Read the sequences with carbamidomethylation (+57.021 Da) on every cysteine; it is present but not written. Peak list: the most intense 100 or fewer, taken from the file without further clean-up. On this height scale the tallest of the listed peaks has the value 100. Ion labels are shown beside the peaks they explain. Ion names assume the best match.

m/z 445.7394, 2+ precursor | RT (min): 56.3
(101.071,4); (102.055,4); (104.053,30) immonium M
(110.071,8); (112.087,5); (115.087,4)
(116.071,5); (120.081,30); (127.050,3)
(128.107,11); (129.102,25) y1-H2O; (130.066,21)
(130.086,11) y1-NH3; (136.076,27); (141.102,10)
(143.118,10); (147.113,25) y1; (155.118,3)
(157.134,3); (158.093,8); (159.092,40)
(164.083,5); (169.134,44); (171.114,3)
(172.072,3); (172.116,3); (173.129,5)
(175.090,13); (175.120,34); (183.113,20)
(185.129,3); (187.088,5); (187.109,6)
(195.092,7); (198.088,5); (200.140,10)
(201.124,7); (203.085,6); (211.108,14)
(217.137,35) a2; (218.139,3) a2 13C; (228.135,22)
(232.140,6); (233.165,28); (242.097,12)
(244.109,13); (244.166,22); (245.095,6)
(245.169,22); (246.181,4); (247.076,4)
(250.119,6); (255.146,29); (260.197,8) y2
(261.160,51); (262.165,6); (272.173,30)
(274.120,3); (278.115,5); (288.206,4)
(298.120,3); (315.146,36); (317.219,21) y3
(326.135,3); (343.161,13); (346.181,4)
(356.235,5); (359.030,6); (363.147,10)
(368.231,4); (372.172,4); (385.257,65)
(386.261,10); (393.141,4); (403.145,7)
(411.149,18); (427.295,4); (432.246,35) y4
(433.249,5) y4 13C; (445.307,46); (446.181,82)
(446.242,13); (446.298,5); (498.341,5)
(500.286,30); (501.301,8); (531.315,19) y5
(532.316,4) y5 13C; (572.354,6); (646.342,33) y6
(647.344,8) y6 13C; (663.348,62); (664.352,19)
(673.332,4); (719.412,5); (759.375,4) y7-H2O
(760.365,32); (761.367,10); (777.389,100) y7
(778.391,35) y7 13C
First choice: IMDVN[+0.9840]GLK (0.99)
Mods: deamidation on N5
Chemical formula: C38H67N9O13S
Monoisotopic mass: 889.4579 Da
Cleavages seen: 7 of 7
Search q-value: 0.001
From protein: Ras-related protein Rab-18 (A0A8R2QS89)
Observed mass: 889.464 Da

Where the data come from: This sample is of Bombyx mori origin. Sample conditions: material: whole animal; time: pupa, day 3 post-pupation; stage: pupa. Protease used: trypsin. The spectra come from Orbitrap Exploris 480, and fragmentation was by HCD.